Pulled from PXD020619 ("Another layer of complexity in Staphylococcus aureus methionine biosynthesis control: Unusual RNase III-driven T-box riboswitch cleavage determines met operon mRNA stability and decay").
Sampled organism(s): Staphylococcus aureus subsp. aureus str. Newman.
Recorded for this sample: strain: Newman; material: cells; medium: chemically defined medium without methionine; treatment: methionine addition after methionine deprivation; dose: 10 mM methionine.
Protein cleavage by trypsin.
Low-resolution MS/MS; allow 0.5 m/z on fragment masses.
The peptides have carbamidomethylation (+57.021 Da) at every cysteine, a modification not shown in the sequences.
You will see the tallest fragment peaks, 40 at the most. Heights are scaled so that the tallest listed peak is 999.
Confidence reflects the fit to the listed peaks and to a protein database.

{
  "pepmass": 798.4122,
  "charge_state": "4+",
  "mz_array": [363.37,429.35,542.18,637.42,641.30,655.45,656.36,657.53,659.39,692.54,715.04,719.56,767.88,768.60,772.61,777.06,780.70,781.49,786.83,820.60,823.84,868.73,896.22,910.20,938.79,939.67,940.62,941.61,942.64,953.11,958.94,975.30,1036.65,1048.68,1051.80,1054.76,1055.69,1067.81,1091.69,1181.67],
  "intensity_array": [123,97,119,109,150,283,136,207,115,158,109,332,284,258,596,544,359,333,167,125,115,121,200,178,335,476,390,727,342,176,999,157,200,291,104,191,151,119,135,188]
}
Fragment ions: -
Likeliest peptide: not identified